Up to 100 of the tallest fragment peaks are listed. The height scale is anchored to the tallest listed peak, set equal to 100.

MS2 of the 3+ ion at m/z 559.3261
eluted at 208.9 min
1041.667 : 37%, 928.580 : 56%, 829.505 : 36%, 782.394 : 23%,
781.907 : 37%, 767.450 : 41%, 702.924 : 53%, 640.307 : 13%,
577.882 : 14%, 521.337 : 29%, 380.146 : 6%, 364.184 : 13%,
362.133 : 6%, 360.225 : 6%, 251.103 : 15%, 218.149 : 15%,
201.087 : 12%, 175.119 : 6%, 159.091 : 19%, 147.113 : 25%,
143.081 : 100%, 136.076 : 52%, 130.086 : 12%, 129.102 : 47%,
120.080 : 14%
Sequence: AAESYLLVDKLLAAAK (very strong, 98%)
PTMs: none
Molecular formula: C77H130N18O23
Share of listed intensity explained: 84%
From protein: Biotin carboxylase (mccA, Q88FM2)
Neutral mass: 1674.956 Da
Stretches of unproven order: S4-Y5, D9-L12
Peak identities: b2+ at 143.081 | y9+ at 928.580 | y13++ at 702.924 | immonium Y at 136.076 | y1-H2O+ at 129.102 | y14++ at 767.450 | y10+ at 1041.667 | y8+ at 829.505 | y10++ at 521.337 | y1+ at 147.113 | y2+ at 218.149 | int. SY at 251.103 | y11++ at 577.882 | int. SYL at 364.184 | int. AE at 201.087 | y1-NH3+ at 130.086 | int. ESY-H2O at 362.133 | y4+ at 360.225 | int. ESY at 380.146

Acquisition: Source organism: Pseudomonas putida KT2440. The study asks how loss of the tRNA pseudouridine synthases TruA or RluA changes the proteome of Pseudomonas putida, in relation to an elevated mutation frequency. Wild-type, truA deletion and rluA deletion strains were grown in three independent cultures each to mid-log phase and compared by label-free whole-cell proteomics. The sample: strain: PaW85 (KT2440 isogenic); material: whole cells; genotype: truA deletion; medium: M9 glucose + casamino acids; time: mid-log phase. enzyme=trypsin. Mass spectrometer used: LTQ Orbitrap XL.